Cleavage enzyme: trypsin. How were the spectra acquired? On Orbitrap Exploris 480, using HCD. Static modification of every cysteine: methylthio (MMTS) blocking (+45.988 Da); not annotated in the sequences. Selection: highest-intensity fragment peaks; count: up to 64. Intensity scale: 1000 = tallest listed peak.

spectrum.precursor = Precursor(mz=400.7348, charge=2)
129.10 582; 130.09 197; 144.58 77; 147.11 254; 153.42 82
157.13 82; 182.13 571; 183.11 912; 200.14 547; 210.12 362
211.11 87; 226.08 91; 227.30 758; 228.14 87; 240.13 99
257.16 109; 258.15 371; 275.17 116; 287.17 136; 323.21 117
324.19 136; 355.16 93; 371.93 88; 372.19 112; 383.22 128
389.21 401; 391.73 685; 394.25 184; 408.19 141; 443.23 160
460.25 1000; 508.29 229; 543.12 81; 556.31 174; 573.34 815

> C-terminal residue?
Lysine [K].

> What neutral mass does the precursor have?
799.455 Da, where the mass equals 2 times (m/z − 1.00728).

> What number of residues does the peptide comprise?
Residue count: 7.

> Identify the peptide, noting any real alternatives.
1. QVLANQK 0.99

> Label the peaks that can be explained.
129.10 y1-H2O, 130.09 y1-NH3, 147.11 y1, 200.14 a2, 210.12 b2-H2O, 211.11 b2-NH3, 228.14 b2, 257.16 y2-H2O, 258.15 y2-NH3, 275.17 y2, 287.17 y5(2+), 323.21 b3-H2O, 324.19 b3-NH3, 372.19 y3-NH3, 389.21 y3, 391.73 parent-H2O(2+), 394.25 b4-H2O, 443.23 y4-NH3, 460.25 y4, 508.29 b5-H2O, 556.31 y5-NH3, 573.34 y5

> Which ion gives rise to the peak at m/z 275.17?
m/z 275.17 represents y2, namely the last 2 residues (QK), charge 1+.